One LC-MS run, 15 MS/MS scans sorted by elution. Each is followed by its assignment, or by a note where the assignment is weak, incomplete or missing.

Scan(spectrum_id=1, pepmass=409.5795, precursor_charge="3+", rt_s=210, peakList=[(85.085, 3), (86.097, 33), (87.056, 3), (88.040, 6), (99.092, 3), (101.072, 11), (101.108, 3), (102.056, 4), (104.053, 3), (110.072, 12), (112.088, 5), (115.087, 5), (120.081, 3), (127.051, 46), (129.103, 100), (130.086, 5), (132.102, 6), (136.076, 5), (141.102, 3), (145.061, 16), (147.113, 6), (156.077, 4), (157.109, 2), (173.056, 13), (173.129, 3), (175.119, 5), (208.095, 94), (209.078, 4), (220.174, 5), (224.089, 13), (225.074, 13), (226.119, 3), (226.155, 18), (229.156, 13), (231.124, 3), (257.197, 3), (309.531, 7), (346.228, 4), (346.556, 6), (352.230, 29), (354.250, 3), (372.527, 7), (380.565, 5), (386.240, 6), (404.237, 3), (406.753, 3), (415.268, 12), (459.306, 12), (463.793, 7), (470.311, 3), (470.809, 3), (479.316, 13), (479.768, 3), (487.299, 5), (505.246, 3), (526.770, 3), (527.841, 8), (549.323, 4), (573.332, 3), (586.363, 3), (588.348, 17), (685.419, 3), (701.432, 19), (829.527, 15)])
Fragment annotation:
147.113 → y1 +K
459.306 → y4 +GRV
588.348 → y5 +E
701.432 → y6 +I
829.527 → y7 +K
415.268 → y7(2+)
479.316 → y8(2+) +K
527.841 → y9(2+) +P
352.230 → y9(3+)
173.056 → b2 +GD
129.103 → y1-H2O
130.086 → y1-NH3
229.156 → y2-NH3
406.753 → y7-NH3(2+)
470.311 → y8-H2O(2+)
145.061 → a2
354.250 → internal PKK
86.097 → Imm-L/I
88.040 → Imm-D
101.108 → Imm-K
102.056 → Imm-E
112.088 → Imm-R-NH3
ID: GDPKKIEGRVK (secure, 99%)

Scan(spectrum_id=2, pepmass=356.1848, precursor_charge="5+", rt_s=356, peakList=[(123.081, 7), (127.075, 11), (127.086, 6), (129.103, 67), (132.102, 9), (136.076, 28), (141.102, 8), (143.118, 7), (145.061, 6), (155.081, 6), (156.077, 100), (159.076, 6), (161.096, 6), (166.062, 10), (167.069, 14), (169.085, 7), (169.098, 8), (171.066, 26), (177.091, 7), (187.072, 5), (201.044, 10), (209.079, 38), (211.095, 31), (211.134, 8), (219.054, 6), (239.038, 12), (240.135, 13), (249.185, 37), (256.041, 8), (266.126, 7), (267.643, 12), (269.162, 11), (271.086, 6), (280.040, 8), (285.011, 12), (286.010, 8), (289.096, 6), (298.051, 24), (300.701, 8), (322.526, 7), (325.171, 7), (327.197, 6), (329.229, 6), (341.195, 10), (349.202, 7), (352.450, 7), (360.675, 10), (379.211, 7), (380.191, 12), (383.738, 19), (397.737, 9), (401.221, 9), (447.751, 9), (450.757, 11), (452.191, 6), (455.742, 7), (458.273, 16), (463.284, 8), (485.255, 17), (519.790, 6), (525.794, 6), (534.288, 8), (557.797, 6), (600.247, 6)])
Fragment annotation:
156.077 → y1 +H
269.162 → y2 +L
534.288 → y4 +HQ
267.643 → y4(2+)
360.675 → y6(2+) +GE
325.171 → y9(3+) +PGV
557.797 → b10(2+)
379.211 → y3-H2O
380.191 → y3-NH3
452.191 → internal GEHQ
ID: RM[+15.9949]DKRTPGVGEHQLH (probable, 90%)

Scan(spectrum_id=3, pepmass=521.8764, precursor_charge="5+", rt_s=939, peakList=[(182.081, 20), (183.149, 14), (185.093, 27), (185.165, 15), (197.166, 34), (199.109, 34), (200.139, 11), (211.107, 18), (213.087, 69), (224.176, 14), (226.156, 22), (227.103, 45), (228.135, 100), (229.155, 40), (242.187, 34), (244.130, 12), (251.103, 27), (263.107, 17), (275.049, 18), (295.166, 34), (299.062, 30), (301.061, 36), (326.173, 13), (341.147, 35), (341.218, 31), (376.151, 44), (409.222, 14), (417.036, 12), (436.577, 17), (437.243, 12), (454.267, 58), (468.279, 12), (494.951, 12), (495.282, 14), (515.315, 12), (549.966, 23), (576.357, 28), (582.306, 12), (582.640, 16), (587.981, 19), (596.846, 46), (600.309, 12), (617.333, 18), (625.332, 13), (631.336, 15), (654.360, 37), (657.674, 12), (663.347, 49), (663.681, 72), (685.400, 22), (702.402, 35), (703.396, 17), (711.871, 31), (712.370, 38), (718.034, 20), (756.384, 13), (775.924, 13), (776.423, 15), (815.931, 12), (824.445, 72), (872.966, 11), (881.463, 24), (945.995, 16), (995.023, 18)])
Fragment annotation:
182.081 → y1 +Y
409.222 → y3 +AR
468.279 → y7(2+)
596.846 → y9(2+) +KE
654.360 → y10(2+) +D
436.577 → y10(3+)
711.871 → y11(2+) +D
775.924 → y12(2+) +K
824.445 → y13(2+) +P
549.966 → y13(3+)
881.463 → y14(2+) +N
587.981 → y14(3+)
945.995 → y15(2+) +E
663.347 → y16(3+) +P
242.187 → b2 +KL
454.267 → b4 +PD
617.333 → b5 +Y
756.384 → b19(3+)
815.931 → y13-NH3(2+)
872.966 → y14-NH3(2+)
224.176 → b2-H2O
437.243 → b4-NH3
600.309 → b5-NH3
326.173 → internal LPD
341.147 → internal PEN
376.151 → internal PDY
663.681 → y16(3+) isotope
712.370 → y11(2+) isotope
776.423 → y12(2+) isotope
ID: KLPDYPENPKDDKEREIKARY with an M+1 precursor (secure, 99%)

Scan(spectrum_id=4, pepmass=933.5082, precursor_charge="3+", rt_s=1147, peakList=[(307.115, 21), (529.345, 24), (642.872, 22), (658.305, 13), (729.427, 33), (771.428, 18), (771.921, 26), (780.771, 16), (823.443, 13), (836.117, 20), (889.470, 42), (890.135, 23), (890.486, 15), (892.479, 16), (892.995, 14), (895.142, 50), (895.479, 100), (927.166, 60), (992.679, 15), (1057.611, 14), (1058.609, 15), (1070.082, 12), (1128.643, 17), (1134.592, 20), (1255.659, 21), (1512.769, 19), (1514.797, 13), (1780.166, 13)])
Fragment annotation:
529.345 → y4
729.427 → y6 +AE
1057.611 → y9 +AKE
1128.643 → y10 +A
642.872 → y11(2+) +R
771.428 → y13(2+) +QE
892.479 → y15(2+) +LE
823.443 → y21(3+)
890.135 → y23(3+) +AE
658.305 → b6
1255.659 → b11
1512.769 → b13 +QE
1070.082 → b19(2+)
1134.592 → b20(2+) +E
927.166 → prec-NH3(3+)
1058.609 → y9 isotope
ID: KAEEAEKARLEQERAAKEAEIQRL with an M+2 precursor (probable, 90%)

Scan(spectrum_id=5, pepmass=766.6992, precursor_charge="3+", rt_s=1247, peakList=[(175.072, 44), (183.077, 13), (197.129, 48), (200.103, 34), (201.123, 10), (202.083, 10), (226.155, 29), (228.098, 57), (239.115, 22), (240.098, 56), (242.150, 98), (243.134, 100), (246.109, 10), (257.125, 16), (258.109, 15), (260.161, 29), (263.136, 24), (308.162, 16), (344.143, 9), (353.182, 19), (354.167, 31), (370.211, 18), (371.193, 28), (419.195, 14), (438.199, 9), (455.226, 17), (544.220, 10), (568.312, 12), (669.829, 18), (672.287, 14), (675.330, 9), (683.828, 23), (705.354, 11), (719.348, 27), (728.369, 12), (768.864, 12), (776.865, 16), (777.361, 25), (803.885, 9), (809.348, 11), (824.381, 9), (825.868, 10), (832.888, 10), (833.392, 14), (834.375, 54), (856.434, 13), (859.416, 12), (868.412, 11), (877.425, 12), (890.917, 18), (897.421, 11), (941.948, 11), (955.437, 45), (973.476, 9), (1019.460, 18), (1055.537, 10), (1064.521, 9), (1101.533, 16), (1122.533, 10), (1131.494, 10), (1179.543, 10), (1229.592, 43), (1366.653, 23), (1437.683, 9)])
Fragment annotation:
260.161 → y2 +QL
175.072 → b2 +SS
246.109 → b3 +A
973.476 → b10
1101.533 → b11 +Q
1229.592 → b12 +Q
1366.653 → b13 +H
683.828 → b13(2+)
1437.683 → b14 +A
719.348 → b14(2+)
776.865 → b15(2+) +N[+0.9840]
834.375 → b16(2+) +D
890.917 → b17(2+) +L
955.437 → b18(2+) +E
1019.460 → b19(2+) +Q
242.150 → y2-H2O
243.134 → y2-NH3
370.211 → y3-H2O
371.193 → y3-NH3
228.098 → b3-H2O
825.868 → b16-NH3(2+)
200.103 → internal AQ
201.123 → internal LS
240.098 → internal EQ-H2O
257.125 → internal QQ
258.109 → internal EQ
777.361 → b15(2+) isotope
ID: SSAQGDLSRAQQHAN[+0.9840]DLEQQL with an M+1 precursor (probable, 90%)

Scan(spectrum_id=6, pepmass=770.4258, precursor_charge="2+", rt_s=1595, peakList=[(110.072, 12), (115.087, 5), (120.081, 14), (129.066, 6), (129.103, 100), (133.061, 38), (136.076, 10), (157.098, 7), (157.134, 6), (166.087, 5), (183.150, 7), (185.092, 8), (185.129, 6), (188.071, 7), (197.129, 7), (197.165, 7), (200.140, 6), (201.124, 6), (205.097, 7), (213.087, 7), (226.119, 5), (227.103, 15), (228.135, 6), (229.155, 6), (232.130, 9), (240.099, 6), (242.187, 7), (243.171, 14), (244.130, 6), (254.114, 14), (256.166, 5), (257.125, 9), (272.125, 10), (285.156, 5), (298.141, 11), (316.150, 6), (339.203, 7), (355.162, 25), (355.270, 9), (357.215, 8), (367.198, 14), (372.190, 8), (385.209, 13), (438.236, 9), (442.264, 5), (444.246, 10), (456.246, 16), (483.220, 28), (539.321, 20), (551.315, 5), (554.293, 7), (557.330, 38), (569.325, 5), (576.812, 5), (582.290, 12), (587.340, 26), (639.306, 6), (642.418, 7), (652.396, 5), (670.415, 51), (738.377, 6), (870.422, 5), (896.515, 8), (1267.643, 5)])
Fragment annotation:
133.061 → y1 +N
232.130 → y2 +V
316.150 → b3 +DSL
444.246 → b4 +K
557.330 → b5 +L
670.415 → b6 +I
896.515 → b8 +PE
576.812 → b10(2+) +QQ
272.125 → y3-NH3
298.141 → b3-H2O
539.321 → b5-H2O
642.418 → a6
256.166 → internal VGV
285.156 → internal QVG
355.162 → internal PEQ
355.270 → internal LKL
483.220 → internal PEQQ
582.290 → internal PEQQV
639.306 → internal PEQQVG
ID: DSLKLIPEQQVGVN (secure, 99%)

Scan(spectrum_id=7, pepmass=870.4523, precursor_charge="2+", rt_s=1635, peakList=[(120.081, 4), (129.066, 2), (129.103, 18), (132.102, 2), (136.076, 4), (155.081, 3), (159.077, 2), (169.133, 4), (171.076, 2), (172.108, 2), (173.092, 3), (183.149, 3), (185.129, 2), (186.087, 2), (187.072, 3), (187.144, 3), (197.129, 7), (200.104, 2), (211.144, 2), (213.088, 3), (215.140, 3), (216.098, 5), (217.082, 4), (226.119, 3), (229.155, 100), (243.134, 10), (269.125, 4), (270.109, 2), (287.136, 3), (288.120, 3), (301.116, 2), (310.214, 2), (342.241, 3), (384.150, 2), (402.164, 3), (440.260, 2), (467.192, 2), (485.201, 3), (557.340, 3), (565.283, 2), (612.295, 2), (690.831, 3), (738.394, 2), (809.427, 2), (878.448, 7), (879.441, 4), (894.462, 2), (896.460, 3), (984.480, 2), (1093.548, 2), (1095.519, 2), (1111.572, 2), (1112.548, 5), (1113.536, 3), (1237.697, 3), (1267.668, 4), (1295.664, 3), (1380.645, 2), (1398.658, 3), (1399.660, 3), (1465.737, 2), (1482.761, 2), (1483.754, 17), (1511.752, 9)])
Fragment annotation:
132.102 → y1 +L
229.155 → y2 +P
342.241 → y3 +L
1237.697 → y11
216.098 → b2 +TN
287.136 → b3 +A
402.164 → b4 +N[+0.9840]
984.480 → b9
1112.548 → b10 +Q
1398.658 → b13 +QAS
1511.752 → b14 +L
211.144 → y2-H2O
269.125 → b3-H2O
270.109 → b3-NH3
384.150 → b4-H2O
485.201 → b5-H2O
1095.519 → b10-NH3
612.295 → b11-NH3(2+)
1380.645 → b13-H2O
690.831 → b13-H2O(2+)
1483.754 → a14
159.077 → internal AS
172.108 → internal QA-CO
186.087 → internal NA
187.072 → internal AN[+0.9840]
200.104 → internal QA
213.088 → internal PD
217.082 → internal N[+0.9840]T
288.120 → internal AN[+0.9840]T
301.116 → internal NAN[+0.9840]
738.394 → internal PDRLQQ
1399.660 → b13 isotope
ID: TNAN[+0.9840]TPDRLQQASLPL (favoured, 75%) / TN[+0.9840]ANTPDRLQQASLPL (outside chance, 25%)
The doubt is over which residue is modified.

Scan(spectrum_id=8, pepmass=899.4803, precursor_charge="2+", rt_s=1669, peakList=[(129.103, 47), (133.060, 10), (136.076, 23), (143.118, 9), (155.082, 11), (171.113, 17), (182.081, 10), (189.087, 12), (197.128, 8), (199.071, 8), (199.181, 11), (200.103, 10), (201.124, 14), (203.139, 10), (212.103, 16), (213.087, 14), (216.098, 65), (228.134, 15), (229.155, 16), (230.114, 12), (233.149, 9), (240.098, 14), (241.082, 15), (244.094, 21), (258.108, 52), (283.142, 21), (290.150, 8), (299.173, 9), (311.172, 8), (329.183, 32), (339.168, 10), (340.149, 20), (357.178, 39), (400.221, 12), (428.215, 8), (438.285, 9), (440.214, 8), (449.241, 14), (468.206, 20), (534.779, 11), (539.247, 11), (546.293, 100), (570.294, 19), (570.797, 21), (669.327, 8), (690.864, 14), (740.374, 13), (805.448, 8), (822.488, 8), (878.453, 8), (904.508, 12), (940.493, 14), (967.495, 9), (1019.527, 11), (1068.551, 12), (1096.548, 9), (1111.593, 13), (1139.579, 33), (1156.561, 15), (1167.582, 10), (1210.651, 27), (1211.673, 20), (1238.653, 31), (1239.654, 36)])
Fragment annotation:
203.139 → y2 +AL
216.098 → b2 +SQ
329.183 → b3 +L
400.221 → b4 +A
940.493 → b9
1068.551 → b10 +Q
534.779 → b10(2+)
1139.579 → b11 +A
570.294 → b11(2+)
1238.653 → b12 +V
690.864 → y13-NH3(2+)
199.071 → b2-NH3
311.172 → b3-H2O
1111.593 → a11
1210.651 → a12
299.173 → internal QAV
339.168 → internal VQE-H2O
357.178 → internal VQE
428.215 → internal EQAV
438.285 → internal LAPR
570.797 → b11(2+) isotope
1239.654 → b12 isotope
ID: SQLAPRSAEQAVQEVAL with an M+1 precursor (secure, 98%)

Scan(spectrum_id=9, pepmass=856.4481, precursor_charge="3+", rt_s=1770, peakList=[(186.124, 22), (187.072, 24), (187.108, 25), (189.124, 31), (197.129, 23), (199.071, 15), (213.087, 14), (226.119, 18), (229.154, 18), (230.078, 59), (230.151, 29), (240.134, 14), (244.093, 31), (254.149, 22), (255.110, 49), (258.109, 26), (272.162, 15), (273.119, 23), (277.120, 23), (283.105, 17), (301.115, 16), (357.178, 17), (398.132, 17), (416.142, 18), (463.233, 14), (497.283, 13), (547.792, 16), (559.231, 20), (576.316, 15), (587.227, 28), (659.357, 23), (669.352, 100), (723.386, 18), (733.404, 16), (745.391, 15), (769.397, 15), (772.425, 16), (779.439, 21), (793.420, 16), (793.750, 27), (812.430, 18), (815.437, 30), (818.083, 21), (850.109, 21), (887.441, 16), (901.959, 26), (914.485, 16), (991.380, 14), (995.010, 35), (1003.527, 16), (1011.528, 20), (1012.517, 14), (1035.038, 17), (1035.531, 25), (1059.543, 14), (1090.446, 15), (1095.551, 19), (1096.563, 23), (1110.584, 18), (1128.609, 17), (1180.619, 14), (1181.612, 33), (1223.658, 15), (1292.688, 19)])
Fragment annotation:
189.124 → y2 +GL
1035.531 → y18(2+)
187.108 → b2 +SV
497.283 → b5 +PGR
723.386 → b7 +PE
547.792 → b10(2+) +NTR
1003.527 → b17(2+)
1181.612 → y21-H2O(2+)
815.437 → b14-NH3(2+)
995.010 → b17-NH3(2+)
1059.543 → b18-NH3(2+)
1180.619 → b21-H2O(2+)
850.109 → prec-H2O(3+)
254.149 → internal VPG
ID: SVPGRPENTRLPRWPFDQ[+0.9840]ATAGL with an M+1 precursor (uncertain, 55%) / SVPGRPENTRLPRWPFDQATAGL with an M+2 precursor (outside chance, 10%) / none of these (outside chance, 35%)
Either deamidation, or the instrument picked a heavier isotope.

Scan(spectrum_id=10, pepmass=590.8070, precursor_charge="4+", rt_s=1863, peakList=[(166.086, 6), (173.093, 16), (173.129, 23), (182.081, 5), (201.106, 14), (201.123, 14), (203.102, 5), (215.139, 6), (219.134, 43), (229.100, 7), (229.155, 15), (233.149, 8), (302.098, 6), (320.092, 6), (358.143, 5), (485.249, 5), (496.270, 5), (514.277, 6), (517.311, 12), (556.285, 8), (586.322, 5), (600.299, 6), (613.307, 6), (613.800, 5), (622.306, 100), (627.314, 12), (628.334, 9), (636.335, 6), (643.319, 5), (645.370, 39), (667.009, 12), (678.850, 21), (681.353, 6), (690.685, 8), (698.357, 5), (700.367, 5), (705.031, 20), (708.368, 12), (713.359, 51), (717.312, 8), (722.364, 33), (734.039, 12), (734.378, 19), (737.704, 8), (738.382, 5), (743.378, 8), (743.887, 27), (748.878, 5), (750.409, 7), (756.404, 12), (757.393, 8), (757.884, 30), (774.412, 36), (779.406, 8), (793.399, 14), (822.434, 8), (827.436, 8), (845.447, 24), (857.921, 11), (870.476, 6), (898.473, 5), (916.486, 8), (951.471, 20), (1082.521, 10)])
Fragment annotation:
219.134 → y2 +SL
517.311 → y5 +RAA
645.370 → y6 +Q
774.412 → y7 +E
845.447 → y8 +A
916.486 → y9 +A
173.093 → b2 +TA
717.312 → b7
622.306 → b12(2+)
678.850 → b13(2+) +L
722.364 → b14(2+) +S
757.884 → b15(2+) +A
793.399 → b16(2+) +A
857.921 → b17(2+) +E
667.009 → b19(3+) +QR
690.685 → b20(3+) +A
743.378 → b22(3+) +AS
201.123 → y2-H2O
756.404 → y7-H2O
757.393 → y7-NH3
827.436 → y8-H2O
898.473 → y9-H2O
643.319 → y13-NH3(2+)
556.285 → b11-NH3(2+)
613.307 → b12-H2O(2+)
613.800 → b12-NH3(2+)
713.359 → b14-H2O(2+)
748.878 → b15-H2O(2+)
485.249 → internal AEQR
ID: TASGERDRLAADLSAAEQRAASL with an M+1 precursor (secure, 99%)

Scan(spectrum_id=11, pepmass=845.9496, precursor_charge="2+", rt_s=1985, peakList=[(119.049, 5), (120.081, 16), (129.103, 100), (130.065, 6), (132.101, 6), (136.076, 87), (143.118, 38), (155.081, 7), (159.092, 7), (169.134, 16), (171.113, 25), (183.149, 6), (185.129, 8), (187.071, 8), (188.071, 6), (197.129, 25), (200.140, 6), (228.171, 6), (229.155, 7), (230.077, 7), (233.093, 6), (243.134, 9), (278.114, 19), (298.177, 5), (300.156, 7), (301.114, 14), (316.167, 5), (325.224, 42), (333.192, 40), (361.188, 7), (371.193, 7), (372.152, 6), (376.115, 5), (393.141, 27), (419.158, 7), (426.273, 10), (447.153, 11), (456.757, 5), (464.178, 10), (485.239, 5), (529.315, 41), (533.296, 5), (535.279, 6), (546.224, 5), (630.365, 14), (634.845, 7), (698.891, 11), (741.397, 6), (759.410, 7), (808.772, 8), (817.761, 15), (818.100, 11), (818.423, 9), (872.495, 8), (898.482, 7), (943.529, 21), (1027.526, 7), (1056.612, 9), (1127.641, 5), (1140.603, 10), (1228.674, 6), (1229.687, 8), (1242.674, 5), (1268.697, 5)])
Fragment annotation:
333.192 → y2 +KW
529.315 → y4 +PV
630.365 → y5 +T
759.410 → y6 +E
872.495 → y7 +I
943.529 → y8 +A
1056.612 → y9 +I
1127.641 → y10 +A
1242.674 → y11 +D
171.113 → b2 +AV
741.397 → y6-H2O
316.167 → b3-H2O
546.224 → b5-NH3
143.118 → a2
298.177 → internal TPV
300.156 → internal DAI
301.114 → internal NDA
325.224 → internal PVK
371.193 → internal DAIA
393.141 → internal YND
426.273 → internal TPVK
464.178 → internal YNDA
136.076 → Imm-Y
159.092 → Imm-W
ID: AVYNDAIAIETPVKW with an M+1 precursor (secure, 99%)

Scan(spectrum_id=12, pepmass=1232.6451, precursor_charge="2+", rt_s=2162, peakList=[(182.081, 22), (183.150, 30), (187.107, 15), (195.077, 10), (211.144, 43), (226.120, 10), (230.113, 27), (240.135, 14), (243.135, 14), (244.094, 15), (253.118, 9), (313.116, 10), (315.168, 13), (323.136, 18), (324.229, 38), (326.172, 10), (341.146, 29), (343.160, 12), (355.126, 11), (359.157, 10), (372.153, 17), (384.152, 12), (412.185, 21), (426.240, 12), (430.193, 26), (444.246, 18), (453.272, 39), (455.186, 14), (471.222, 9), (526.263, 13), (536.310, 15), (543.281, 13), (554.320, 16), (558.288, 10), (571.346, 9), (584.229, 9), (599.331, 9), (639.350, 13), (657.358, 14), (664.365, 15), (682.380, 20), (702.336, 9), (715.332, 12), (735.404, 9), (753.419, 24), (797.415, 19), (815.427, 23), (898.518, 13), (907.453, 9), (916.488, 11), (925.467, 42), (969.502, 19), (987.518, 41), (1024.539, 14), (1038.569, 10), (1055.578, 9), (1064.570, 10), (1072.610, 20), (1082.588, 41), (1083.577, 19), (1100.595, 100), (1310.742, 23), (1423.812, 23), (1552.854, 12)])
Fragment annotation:
182.081 → y1 +Y
253.118 → y2 +A
444.246 → b4
558.288 → b6 +GG
702.336 → b8 +GS
815.427 → b9 +L
916.488 → b10 +T
987.518 → b11 +A
1100.595 → b12 +L
599.331 → b13(2+) +P
1310.742 → b14 +I
1423.812 → b15 +I
1552.854 → b16 +E
426.240 → b4-H2O
797.415 → b9-H2O
969.502 → b11-H2O
1082.588 → b12-H2O
1083.577 → b12-NH3
244.094 → internal AGD
315.168 → internal GGSL
324.229 → internal LPI
341.146 → internal ETQ-H2O
343.160 → internal AGDV
359.157 → internal ETQ
372.153 → internal QAGD
430.193 → internal ETQA
453.272 → internal PIIE
554.320 → internal PIIET
682.380 → internal PIIETQ
ID: SDKLGGGSLTALPIIETQAGDVSAY with an M+1 precursor (secure, 98%)

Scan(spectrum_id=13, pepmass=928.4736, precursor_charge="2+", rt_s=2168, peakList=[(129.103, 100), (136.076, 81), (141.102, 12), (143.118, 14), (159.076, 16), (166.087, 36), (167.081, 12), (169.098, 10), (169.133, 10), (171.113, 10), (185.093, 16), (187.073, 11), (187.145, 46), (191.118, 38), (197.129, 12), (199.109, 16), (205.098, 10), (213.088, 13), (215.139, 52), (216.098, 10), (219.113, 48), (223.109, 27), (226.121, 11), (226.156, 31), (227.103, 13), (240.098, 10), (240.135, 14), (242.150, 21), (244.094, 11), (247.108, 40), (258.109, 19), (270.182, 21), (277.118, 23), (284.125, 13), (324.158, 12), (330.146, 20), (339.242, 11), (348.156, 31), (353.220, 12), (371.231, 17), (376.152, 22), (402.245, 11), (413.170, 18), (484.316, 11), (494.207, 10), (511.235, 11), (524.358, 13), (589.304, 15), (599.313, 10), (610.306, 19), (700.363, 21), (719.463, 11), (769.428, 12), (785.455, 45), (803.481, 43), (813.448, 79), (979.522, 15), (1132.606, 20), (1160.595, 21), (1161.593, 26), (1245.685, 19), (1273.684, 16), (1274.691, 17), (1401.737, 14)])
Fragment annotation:
166.087 → y1 +F
223.109 → y2 +G
324.158 → y3 +T
599.313 → b5
700.363 → b6 +T
813.448 → b7 +L
1160.595 → b10 +PSY
1273.684 → b11 +L
1401.737 → b12 +Q
205.098 → y2-H2O
979.522 → b9-H2O
785.455 → a7
1132.606 → a10
1245.685 → a11
330.146 → internal PSY-H2O
348.156 → internal PSY
136.076 → Imm-Y
1161.593 → b10 isotope
1274.691 → b11 isotope
ID: RELAETLPSYLQETGF with an M+2 precursor (secure, 99%)

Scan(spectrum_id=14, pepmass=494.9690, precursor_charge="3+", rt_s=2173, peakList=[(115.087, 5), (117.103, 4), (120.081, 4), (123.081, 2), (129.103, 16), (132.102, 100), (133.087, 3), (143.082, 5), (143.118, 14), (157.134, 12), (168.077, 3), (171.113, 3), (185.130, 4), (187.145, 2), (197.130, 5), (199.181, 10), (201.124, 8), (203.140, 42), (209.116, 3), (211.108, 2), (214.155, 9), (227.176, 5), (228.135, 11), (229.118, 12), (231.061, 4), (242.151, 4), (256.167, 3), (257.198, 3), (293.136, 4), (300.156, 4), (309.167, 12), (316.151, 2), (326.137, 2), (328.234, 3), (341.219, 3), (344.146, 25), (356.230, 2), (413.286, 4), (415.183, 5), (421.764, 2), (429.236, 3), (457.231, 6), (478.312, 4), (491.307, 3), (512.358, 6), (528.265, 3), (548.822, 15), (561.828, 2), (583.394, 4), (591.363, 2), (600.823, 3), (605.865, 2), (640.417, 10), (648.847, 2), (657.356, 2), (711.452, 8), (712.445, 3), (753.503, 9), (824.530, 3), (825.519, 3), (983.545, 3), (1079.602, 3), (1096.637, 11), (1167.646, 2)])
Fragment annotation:
132.102 → y1 +L
203.140 → y2 +A
257.198 → b2 +KK
129.103 → b2(2+)
413.286 → b4 +GV
512.358 → b5 +V
640.417 → b6 +Q
753.503 → b7 +I
491.307 → b9(2+) +LD
1096.637 → b10 +D
548.822 → b10(2+)
185.130 → y2-H2O
256.167 → y3-H2O
1079.602 → b10-NH3
115.087 → internal AA-CO
143.082 → internal AA
199.181 → internal IL-CO
201.124 → internal LD-CO
214.155 → internal QI-CO
227.176 → internal IL
228.135 → internal VQ
229.118 → internal LD
231.061 → internal DD
242.151 → internal QI
300.156 → internal DLA
341.219 → internal VQI
344.146 → internal LDD
415.183 → internal DDLA
457.231 → internal ILDD
ID: KKGVVQILDDLAAL (secure, 99%)

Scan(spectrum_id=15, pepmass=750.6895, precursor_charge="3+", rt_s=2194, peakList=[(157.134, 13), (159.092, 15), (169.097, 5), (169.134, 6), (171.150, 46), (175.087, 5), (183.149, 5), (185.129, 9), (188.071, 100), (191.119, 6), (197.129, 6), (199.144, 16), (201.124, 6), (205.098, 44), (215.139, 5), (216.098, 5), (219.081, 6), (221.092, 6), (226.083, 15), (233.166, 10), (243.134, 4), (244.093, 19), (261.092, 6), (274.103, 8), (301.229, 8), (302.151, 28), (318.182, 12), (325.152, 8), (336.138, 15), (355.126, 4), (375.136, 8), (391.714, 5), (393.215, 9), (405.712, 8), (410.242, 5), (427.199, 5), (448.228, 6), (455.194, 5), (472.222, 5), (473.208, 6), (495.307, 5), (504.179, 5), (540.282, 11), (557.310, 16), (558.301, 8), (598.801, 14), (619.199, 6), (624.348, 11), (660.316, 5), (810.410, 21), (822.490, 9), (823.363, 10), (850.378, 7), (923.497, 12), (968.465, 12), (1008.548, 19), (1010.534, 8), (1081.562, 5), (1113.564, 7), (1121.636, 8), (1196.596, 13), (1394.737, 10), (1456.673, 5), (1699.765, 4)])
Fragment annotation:
205.098 → y1 +W
336.138 → y2 +M
199.144 → b2 +VV
822.490 → b8
1008.548 → b10 +GE
1121.636 → b11 +I
1394.737 → b14 +SAD
171.150 → a2
274.103 → internal SAD
375.136 → internal NEM
495.307 → internal PARAV
504.179 → internal ENEM
624.348 → internal PARAVE
159.092 → Imm-W
ID: VVPARAVEGEISADM[+15.9949]ENEMW with an M+1 precursor (probable, 90%)

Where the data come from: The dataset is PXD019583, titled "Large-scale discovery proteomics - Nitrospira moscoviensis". The sample originates from Nitrospira moscoviensis. Conditions of this sample: strain: M-1; genome: NZ_CP011801.1; material: cells; medium: NOB mineral salts medium with nitrite; setting: membrane bioreactor, steady state; extract: membrane protein fraction (DDM solubilised). For digestion, chymotrypsin was used. What were the spectra measured on? Q Exactive.